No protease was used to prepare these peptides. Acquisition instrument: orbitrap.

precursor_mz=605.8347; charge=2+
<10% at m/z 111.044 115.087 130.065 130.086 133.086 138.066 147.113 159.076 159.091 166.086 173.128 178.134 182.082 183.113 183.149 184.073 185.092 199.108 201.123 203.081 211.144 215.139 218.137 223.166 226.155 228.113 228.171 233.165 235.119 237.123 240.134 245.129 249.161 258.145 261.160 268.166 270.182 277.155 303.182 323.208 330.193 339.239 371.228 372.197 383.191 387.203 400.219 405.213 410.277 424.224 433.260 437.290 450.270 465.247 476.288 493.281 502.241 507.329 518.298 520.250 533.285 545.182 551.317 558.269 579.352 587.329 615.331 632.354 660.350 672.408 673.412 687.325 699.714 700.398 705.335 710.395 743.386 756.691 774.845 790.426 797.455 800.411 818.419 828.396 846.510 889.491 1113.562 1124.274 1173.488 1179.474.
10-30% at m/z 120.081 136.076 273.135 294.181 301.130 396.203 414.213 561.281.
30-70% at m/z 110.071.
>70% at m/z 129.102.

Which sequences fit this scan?
HYIFVTGVKF (high, 99%)

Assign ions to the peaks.
110.071 imm(H) | 120.081 imm(F) | 136.076 imm(Y) | 159.076 internal TG | 166.086 y1 | 173.128 internal VT-CO | 183.113 internal VT-H2O | 201.123 internal VT | 228.171 internal VK | 233.165 internal IF-CO | 240.134 internal VTG-H2O | 258.145 internal VTG | 261.160 internal IF | 273.135 a2 | 277.155 y2-NH3 | 294.181 y2 | 301.130 b2 | 372.197 b6-H2O++ | 396.203 b3-H2O | 405.213 internal FVTG | 414.213 b3 | 424.224 internal YIF | 450.270 y4 | 533.285 a4 | 551.317 y5 | 561.281 b4 | 632.354 a5 | 660.350 b5 | 743.386 b6-H2O | 790.426 a7 | 797.455 y7 | 800.411 b7-H2O | 818.419 b7

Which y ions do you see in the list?
y1, y2, y4, y5 and y7.